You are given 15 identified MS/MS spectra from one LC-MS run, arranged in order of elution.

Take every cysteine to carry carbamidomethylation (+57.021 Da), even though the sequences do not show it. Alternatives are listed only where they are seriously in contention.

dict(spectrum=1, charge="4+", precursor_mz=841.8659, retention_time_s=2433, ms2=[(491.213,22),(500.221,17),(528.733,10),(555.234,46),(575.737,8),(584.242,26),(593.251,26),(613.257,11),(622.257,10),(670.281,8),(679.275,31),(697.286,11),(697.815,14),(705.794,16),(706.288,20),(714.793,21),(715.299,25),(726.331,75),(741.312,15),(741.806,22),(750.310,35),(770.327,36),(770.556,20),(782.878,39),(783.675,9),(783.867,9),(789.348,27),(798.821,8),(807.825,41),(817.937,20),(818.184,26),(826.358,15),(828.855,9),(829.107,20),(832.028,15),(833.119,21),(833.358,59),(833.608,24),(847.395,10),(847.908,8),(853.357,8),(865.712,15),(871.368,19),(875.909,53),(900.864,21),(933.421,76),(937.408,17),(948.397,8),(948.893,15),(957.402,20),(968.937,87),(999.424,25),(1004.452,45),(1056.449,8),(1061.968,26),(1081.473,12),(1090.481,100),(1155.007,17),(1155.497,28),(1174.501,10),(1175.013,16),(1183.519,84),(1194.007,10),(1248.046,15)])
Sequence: SCHAVSQTQGEGDAADGEIGSRDGPQTSNSSMK
Reliability: very likely
Precursor mass error: +0.5 ppm; Cleavages seen: 15 of 32; Residues whose order the peaks leave open: S1-V5, S6-Q7, S21-K33
Peak annotations:
mz,ion
1090.481,y22^2
968.937,y19^2
1183.519,y24^2
933.421,y18^2
726.331,y14^2
875.909,y17^2
555.234,b5
1004.452,y20^2
807.825,b16^2
782.878,y15^2
770.327,b7
750.310,b15^2
679.275,b13^2
789.348,y24^3
584.242,b11-H2O^2
1061.968,y21^2
593.251,b11^2
715.299,b14^2 M+1
999.424,b9
491.213,b9-H2O^2
741.806,b15-NH3^2
900.864,b18^2
714.793,b14^2
957.402,b19^2
706.288,b14-NH3^2
871.368,b8
1155.007,y23^2
937.408,y28^3
500.221,b9^2
1175.013,y24-NH3^2
705.794,b14-H2O^2
741.312,b15-H2O^2
832.028,y25^3
948.893,b19-NH3^2
865.712,y26^3
697.815,y13^2
1081.473,y22-H2O^2
613.257,b12-NH3^2
528.733,b10^2
1174.501,y24-H2O^2
847.395,y16^2
670.281,b13-H2O^2
1056.449,b10
853.357,b8-H2O
948.397,b19-H2O^2
798.821,b16-H2O^2

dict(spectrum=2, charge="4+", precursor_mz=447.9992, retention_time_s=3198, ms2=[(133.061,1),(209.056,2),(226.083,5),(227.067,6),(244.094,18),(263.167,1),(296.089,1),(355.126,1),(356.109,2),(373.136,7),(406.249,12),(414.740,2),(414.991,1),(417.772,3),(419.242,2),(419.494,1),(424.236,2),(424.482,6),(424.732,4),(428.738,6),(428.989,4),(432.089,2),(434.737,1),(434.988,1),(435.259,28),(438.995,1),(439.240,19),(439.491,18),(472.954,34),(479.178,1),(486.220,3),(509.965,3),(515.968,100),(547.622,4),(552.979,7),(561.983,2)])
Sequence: DQELSPREPVLPPRR
Reliability: very likely
Precursor mass error: +1.9 ppm; Cleavages seen: 7 of 14; Residues whose order the peaks leave open: P6-E8, P9-L11, P12-R15
Peak annotations:
mz,ion
515.968,y13^3
472.954,y12^3
435.259,y11^3
244.094,b2
406.249,y10^3
373.136,b3
227.067,b2-NH3
226.083,b2-H2O
486.220,b4
417.772,y7^2
356.109,b3-NH3
419.242,y14^4
355.126,b3-H2O
263.167,y4^2
419.494,y14^4 M+1

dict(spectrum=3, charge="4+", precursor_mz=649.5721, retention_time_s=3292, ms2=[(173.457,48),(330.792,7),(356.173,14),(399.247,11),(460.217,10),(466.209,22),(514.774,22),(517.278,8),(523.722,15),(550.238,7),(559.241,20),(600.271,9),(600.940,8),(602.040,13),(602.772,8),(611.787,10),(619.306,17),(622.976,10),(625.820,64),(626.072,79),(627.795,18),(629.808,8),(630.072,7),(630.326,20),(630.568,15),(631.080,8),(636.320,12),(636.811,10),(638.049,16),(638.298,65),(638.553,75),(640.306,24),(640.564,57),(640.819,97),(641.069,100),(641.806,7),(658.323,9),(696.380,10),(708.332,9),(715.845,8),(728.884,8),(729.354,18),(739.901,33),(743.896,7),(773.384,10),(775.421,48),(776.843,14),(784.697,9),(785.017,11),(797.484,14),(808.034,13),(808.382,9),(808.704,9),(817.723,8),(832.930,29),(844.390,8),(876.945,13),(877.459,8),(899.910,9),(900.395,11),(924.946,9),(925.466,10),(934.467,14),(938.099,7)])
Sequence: RSESPTADSDASSLHEQPQQIAIK
Reliability: very likely
Precursor mass error: +0.8 ppm; Cleavages seen: 9 of 23; Residues whose order the peaks leave open: R1-S4, P5-T6, S13-Q17, P18-K24
Peak annotations:
mz,ion
775.421,y14^2
739.901,y13^2
832.930,y15^2
640.306,b6-H2O
466.209,b9^2
559.241,b11^2
729.354,b7
523.722,b10^2
356.173,b7-H2O^2
797.484,y7
399.247,y7^2
622.976,y17^3
696.380,y12^2
460.217,b4
925.466,y17-NH3^2
899.910,b17^2
924.946,y17-H2O^2
658.323,b6
600.271,b17^3
517.278,y14^3
844.390,b8
550.238,b11-H2O^2

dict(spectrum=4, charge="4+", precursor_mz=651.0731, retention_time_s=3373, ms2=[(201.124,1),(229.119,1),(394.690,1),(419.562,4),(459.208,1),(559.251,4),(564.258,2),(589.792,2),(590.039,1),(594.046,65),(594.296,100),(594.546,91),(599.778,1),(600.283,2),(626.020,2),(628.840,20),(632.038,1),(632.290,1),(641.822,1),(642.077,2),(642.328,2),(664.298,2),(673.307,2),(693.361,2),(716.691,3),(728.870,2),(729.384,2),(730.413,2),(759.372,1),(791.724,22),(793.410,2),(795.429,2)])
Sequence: EVPGADRYQEAEPGIPGSTTSQRR
Reliability: very likely
Precursor mass error: +2.1 ppm; Cleavages seen: 5 of 23; Residues whose order the peaks leave open: E1-V2, G4-A5, D6-A11, P13-R24
Peak annotations:
mz,ion
594.296,y22^4 M+1
594.546,y22^4 M+2
594.046,y22^4
791.724,y22^3
628.840,y12^2
419.562,y12^3
716.691,y19^3
673.307,b12^2
664.298,b12-H2O^2
564.258,b10-H2O^2
693.361,y13^2
600.283,b11-H2O^2 M+1
759.372,y21^3
599.778,b11-H2O^2
229.119,b2
201.124,a2

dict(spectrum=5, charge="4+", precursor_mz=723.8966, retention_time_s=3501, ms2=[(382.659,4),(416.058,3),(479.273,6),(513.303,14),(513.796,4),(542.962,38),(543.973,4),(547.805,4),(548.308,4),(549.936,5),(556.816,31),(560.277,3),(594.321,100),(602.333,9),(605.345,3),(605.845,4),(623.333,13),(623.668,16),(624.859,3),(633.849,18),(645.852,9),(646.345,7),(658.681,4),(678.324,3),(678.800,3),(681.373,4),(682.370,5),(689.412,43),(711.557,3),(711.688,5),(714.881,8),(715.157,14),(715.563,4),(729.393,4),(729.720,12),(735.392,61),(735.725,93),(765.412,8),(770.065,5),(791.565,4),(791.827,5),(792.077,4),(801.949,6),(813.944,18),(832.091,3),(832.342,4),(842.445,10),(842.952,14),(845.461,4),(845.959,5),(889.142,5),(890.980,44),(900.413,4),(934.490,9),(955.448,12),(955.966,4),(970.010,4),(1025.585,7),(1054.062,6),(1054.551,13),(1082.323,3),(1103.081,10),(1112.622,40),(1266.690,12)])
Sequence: RAPPGPLPPAASPGPPAASPPAAPSSPRAPR
Reliability: very likely
Precursor mass error: +1.9 ppm; Cleavages seen: 13 of 30; Residues whose order the peaks leave open: R1-A2, P3-G5, P6-L7, P9-A10, P16-A17, P20-R31
Peak annotations:
mz,ion
594.321,y19^3
735.725,y24^3 M+1
735.392,y24^3
890.980,y19^2
689.412,b7
1112.622,b12
542.962,y17^3
556.816,b12^2
813.944,y17^2
633.849,b14^2
623.668,y20^3 M+1
513.303,b11^2
842.952,y18^2 M+1
623.333,y20^3
1266.690,b14
842.445,y18^2
602.333,y12^2
645.852,y13^2
934.490,y20^2
765.412,y16^2
1025.585,b11
1054.062,y23^2
801.949,b18^2
479.273,b5
845.959,b19^2 M+1
889.142,y29^3
682.370,b15^2
845.461,b19^2
970.010,y21^2
548.308,b12-NH3^2
547.805,b12-H2O^2
681.373,y14^2
605.845,b13^2 M+1
605.345,b13^2

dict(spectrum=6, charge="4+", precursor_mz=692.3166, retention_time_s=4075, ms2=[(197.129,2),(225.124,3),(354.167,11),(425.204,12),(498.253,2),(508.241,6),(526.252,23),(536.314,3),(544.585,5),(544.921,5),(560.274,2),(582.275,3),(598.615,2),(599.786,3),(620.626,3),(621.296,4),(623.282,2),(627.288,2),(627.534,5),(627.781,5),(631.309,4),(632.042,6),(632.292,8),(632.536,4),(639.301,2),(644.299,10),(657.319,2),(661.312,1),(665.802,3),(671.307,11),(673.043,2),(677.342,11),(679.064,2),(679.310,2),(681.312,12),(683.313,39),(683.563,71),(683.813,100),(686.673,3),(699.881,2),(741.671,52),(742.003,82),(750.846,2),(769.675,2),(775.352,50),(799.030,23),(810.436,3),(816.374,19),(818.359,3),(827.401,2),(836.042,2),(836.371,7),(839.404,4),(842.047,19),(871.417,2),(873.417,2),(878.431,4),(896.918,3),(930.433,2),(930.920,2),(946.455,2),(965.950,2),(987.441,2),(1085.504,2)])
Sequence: EIEATYEADIPEEGCGHHPLQQSR
Reliability: very likely
Precursor mass error: +0.8 ppm; Cleavages seen: 8 of 23; Residues whose order the peaks leave open: E1-I2, Y6-E7, P11-R24
Peak annotations:
mz,ion
742.003,y19^3 M+1
741.671,y19^3
775.352,y20^3
799.030,y21^3
526.252,b5-H2O
816.374,y14^2
842.047,y22^3
425.204,b4-H2O
354.167,b3-H2O
644.299,y17^3
836.371,b7
544.921,y14^3 M+1
544.585,y14^3
620.626,y16^3
582.275,y15^3
225.124,b2-H2O
818.359,b7-H2O
930.433,y16^2
965.950,y17^2

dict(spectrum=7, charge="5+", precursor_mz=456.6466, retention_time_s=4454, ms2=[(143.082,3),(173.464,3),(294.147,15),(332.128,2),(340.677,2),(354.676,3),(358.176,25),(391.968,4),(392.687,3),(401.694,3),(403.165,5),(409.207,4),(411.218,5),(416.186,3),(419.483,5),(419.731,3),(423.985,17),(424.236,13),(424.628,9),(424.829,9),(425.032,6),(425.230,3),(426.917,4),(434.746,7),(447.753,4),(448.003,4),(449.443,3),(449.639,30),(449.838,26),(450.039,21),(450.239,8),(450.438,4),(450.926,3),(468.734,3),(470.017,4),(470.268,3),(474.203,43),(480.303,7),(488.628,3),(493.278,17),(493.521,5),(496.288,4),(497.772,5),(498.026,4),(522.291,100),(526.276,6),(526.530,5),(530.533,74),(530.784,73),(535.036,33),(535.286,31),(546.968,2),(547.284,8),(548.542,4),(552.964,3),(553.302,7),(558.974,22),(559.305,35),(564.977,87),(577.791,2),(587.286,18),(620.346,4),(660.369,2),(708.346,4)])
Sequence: AAMEALQSQALHATSQQPLRK
Reliability: very likely
Precursor mass error: +5.0 ppm; Cleavages seen: 7 of 20; Residues whose order the peaks leave open: M3-E4, Q9-A10, L11-K21
Peak annotations:
mz,ion
522.291,y14^3
564.977,y15^3
474.203,b5
587.286,b6
493.278,y13^3
403.165,b4
426.917,y11^3
143.082,b2
470.268,y8-H2O^2
332.128,int(AME)

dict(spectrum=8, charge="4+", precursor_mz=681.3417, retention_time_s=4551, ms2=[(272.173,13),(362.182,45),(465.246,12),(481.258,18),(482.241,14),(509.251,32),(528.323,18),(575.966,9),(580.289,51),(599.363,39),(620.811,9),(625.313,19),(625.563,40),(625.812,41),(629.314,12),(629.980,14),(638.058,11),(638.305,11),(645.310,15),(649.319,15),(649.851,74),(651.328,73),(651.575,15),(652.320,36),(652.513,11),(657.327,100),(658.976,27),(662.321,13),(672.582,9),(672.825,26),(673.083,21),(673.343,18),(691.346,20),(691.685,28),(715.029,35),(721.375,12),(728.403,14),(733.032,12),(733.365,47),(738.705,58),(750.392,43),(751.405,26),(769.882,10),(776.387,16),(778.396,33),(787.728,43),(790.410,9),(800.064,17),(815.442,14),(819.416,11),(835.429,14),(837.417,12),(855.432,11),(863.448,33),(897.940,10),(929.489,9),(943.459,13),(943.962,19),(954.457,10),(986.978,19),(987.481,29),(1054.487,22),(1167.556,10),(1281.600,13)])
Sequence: (pyro)-QIHFAAVSCGLNKPGTENSEAQKPR
Reliability: near certain
Precursor mass error: +3.1 ppm; Cleavages seen: 18 of 24; Residues whose order the peaks leave open: Q1-I2, P14-E17, Q22-K23, P24-R25
Peak annotations:
mz,ion
657.327,y12^2
651.328,b6
738.705,y21^3
580.289,b5
733.365,b7-NH3
362.182,b3
750.392,b7
787.728,y22^3
625.812,y23^4 M+2
625.563,y23^4 M+1
599.363,y5
715.029,y20^3
778.396,y14^2
863.448,y16^2
509.251,b4
987.481,y18^2 M+1
691.685,y19^3 M+1
1054.487,b10
691.346,y19^3
986.978,y18^2
625.313,y23^4
943.962,y17^2 M+1
481.258,y13^3
528.323,y4
728.403,y6
815.442,y7
272.173,y2
943.459,y17^2
1281.600,b12
629.314,y17^3
837.417,b8
721.375,y13^2
465.246,y8^2
819.416,b8-H2O
1167.556,b11
769.882,y14-NH3^2
954.457,b18^2
929.489,y8
575.966,y16^3

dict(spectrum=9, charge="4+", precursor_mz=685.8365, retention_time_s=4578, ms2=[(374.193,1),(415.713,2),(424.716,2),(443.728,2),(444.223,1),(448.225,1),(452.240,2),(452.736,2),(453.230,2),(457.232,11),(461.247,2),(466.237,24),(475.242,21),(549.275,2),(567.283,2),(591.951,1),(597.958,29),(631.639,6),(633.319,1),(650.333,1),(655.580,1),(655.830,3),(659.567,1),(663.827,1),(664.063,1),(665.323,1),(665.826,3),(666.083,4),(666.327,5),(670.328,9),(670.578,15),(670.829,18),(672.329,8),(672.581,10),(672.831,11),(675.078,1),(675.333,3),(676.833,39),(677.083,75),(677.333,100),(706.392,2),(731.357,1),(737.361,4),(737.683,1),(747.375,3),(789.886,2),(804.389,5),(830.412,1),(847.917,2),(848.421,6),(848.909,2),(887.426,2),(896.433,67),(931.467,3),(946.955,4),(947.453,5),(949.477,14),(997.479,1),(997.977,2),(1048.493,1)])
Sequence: TGRYAPTTTPSPEDGFEVQPLHPDK
Reliability: very likely
Precursor mass error: +1.0 ppm; Cleavages seen: 6 of 24; Residues whose order the peaks leave open: T1-A5, P6-T7, P10-S11, P12-Q19, P20-K25
Peak annotations:
mz,ion
896.433,y16^2
597.958,y16^3
466.237,b9-H2O^2
475.242,b9^2
949.477,b9
848.421,b8
631.639,y17^3
804.389,y14^2
947.453,y17^2 M+1
946.955,y17^2
747.375,b7
931.467,b9-H2O
567.283,b11^2
887.426,y16-H2O^2
415.713,b8-H2O^2
549.275,b5
997.977,y18^2 M+1
424.716,b8^2
706.392,y6
830.412,b8-H2O
374.193,b7^2
731.357,y20^3
665.323,y18^3
997.479,y18^2

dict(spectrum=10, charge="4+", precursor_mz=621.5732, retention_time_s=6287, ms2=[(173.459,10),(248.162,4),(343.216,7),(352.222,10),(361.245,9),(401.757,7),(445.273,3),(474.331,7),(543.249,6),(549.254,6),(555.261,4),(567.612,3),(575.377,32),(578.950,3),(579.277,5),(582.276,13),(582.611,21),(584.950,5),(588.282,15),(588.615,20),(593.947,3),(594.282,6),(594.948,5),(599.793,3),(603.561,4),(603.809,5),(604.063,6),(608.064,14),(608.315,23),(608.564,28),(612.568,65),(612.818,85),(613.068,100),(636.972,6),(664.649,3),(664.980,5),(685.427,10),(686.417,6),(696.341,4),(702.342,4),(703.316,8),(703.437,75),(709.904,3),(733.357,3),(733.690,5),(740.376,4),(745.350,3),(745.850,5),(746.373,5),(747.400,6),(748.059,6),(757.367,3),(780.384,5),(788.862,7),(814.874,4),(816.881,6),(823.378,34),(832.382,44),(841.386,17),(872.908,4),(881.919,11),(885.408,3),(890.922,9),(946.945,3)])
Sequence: ENSLKTDDYGRDLSSVQTLLTK
Reliability: very likely
Precursor mass error: +3.5 ppm; Cleavages seen: 8 of 21; Residues whose order the peaks leave open: E1-N2, S3-S14, T21-K22
Peak annotations:
mz,ion
703.437,y6
832.382,b15-H2O^2
575.377,y5
841.386,b15^2
881.919,b16-H2O^2
685.427,y6-H2O
352.222,y6^2
361.245,y3
890.922,b16^2
474.331,y4
343.216,y6-H2O^2
788.862,b14-H2O^2
401.757,y7^2
686.417,y6-NH3
747.400,y20^3
636.972,b17^3
594.282,b16^3
745.850,b13-NH3^2
248.162,y2
745.350,b13-H2O^2
445.273,y8^2

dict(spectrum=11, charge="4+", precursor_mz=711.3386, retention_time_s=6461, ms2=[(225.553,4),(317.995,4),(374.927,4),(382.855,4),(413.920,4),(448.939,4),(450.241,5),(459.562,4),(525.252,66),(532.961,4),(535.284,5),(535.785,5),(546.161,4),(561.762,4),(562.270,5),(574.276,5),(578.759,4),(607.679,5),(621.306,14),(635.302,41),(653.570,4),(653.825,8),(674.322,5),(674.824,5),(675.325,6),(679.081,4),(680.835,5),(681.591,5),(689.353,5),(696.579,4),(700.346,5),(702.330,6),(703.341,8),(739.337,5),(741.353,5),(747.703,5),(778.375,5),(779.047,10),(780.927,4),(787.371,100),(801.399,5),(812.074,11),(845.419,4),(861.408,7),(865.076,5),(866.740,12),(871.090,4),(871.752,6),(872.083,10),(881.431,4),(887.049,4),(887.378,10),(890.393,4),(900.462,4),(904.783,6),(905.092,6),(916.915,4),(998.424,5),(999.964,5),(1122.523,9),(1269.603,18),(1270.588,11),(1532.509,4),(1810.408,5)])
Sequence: IMYSHLVDYFPEYDGPQRDAQAAR
Reliability: very likely
Precursor mass error: +2.5 ppm; Cleavages seen: 6 of 23; Residues whose order the peaks leave open: I1-M2, Y3-V7, D8-Y9, P11-E12, Y13-D14, G15-R24
Peak annotations:
mz,ion
787.371,y14^2
525.252,y14^3
635.302,b10^2
1269.603,b10
866.740,y22^3
887.378,b14^2
1122.523,b9
675.325,b11-H2O^2 M+1
574.276,y15^3
674.824,b11-H2O^2
999.964,y17^2
778.375,y14-H2O^2
535.785,y10^2 M+1
674.322,y12^2
535.284,y10^2
739.337,b12-H2O^2
561.762,b9^2

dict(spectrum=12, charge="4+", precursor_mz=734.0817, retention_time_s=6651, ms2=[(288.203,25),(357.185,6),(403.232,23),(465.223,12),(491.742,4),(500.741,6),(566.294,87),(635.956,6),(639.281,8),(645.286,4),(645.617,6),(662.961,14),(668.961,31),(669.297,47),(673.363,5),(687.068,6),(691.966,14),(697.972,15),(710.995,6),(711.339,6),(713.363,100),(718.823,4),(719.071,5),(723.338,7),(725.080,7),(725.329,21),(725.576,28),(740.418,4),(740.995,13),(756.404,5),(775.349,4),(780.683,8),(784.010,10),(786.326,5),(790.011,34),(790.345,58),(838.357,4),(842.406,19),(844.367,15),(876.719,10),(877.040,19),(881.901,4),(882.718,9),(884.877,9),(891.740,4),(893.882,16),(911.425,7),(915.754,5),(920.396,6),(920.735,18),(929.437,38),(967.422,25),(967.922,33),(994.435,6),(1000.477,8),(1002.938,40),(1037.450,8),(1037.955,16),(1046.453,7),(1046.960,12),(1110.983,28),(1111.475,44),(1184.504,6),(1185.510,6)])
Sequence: GDAGADEAVPRHDSSYGTFASEFYDLR
Reliability: very likely
Precursor mass error: +2.6 ppm; Cleavages seen: 10 of 26; Residues whose order the peaks leave open: G1-V9, P10-T18
Peak annotations:
mz,ion
713.363,y5
566.294,y4
790.345,b23^3 M+1
669.297,b20^3 M+1
1002.938,b20^2
929.437,y7
790.011,b23^3
967.922,b19^2 M+1
668.961,b20^3
1110.983,b22^2
288.203,y2
967.422,b19^2
403.232,y3
842.406,y6
920.735,b26^3 M+1
893.882,b18^2
1037.955,b21-H2O^2 M+1
697.972,b21^3
844.367,b24^3
740.995,b22^3
465.223,y7^2
1046.960,b21^2 M+1
884.877,b18-H2O^2
1000.477,y8
1037.450,b21-H2O^2
1046.453,b21^2
911.425,y7-H2O
500.741,y8^2
645.617,b19^3 M+1
920.396,b26^3
1184.504,b23^2
357.185,y5^2
994.435,b20-NH3^2
786.326,b9
645.286,b19^3

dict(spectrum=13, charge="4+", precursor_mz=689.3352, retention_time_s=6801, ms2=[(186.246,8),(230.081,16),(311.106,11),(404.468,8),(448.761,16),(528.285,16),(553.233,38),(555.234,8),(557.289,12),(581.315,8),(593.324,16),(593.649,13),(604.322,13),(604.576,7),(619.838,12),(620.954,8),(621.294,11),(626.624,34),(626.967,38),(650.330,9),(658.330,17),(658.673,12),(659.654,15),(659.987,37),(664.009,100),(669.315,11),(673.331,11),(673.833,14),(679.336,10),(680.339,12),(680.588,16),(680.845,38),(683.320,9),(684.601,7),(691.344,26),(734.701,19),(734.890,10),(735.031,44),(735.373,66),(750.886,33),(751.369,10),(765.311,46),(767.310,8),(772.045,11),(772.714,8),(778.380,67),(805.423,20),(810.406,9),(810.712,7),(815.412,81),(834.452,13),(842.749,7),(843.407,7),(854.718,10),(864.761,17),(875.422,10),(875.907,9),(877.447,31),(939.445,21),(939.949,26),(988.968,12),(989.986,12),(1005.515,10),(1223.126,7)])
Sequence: YM(ox)LEPDPDKRPDIYQVSYFSFK
Reliability: very likely
Precursor mass error: +2.5 ppm; Cleavages seen: 9 of 21; Residues whose order the peaks leave open: Y1-M2, L3-E4, P5-D6, P7-D8, K9-Y14, F19-K22
Peak annotations:
mz,ion
664.009,y16^3
815.412,y20^3
778.380,y6
765.311,b6
735.031,y18^3 M+1
553.233,b4
626.624,b15^3
877.447,y7
691.344,y5
939.949,b15^2 M+1
939.445,b15^2
734.701,y18^3
528.285,y4
593.324,y14^3
659.654,b16^3
988.968,b16^2
311.106,b2
673.331,y5-H2O
875.422,b14^2
1005.515,y8

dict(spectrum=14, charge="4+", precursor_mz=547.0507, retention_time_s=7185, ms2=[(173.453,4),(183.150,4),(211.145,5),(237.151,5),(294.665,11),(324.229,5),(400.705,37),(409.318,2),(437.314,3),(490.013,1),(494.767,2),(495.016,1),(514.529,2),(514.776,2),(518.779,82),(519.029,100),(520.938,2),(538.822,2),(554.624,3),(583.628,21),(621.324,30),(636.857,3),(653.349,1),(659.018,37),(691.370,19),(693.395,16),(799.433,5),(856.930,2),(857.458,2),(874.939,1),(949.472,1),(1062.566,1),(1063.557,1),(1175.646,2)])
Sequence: IPILSTFLTARGDPDDAARR
Reliability: very likely
Precursor mass error: +3.9 ppm; Cleavages seen: 9 of 19; Residues whose order the peaks leave open: F7-D13, P14-D15, A17-R20
Peak annotations:
mz,ion
519.029,y19^4 M+1
518.779,y19^4
659.018,y18^3
400.705,y7^2
621.324,y17^3
583.628,y16^3
691.370,y19^3
693.395,b13^2
294.665,y5^2
324.229,b3
211.145,b2
799.433,b15^2
237.151,y4^2
183.150,a2
437.314,b4
554.624,y15^3
520.938,y14^3
409.318,a4
874.939,y16^2

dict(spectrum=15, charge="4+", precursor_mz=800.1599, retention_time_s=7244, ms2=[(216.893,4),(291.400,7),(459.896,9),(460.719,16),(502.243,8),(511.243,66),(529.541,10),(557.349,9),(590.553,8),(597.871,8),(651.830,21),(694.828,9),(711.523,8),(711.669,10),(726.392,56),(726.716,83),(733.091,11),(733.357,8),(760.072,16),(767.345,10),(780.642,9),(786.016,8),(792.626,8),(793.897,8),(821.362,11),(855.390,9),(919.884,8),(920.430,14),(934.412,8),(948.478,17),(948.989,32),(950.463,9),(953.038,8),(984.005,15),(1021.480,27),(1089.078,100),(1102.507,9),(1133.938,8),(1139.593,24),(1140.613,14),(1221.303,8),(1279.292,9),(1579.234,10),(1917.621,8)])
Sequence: SRPAMYDVTPIAYEDYSPDDKPLVTLIK
Reliability: very likely
Precursor mass error: +3.2 ppm; Cleavages seen: 7 of 27; Residues whose order the peaks leave open: S1-D7, P10-I11, E14-D15, Y16-K28
Peak annotations:
mz,ion
1089.078,y19^2
511.243,b9^2
726.392,y19^3
1021.480,b9
1139.593,y20^2
651.830,b12^2
948.478,y16^2
460.719,b8^2
760.072,y20^3
984.005,y17^2
920.430,b8
821.362,b7
855.390,b15^2
733.357,b13^2
502.243,b9-H2O^2

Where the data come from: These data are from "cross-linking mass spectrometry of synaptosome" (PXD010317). The origin of the sample is Mus musculus. Recorded for this sample: run type: fraction series; strain: C57BL/6; material: cerebellum; extract: synaptosome fraction; treatment: DSSO cross-linking; fraction: SCX fraction 17. Enzyme used for proteolysis: trypsin. Fragmentation by CID; spectra measured on LTQ Orbitrap Elite.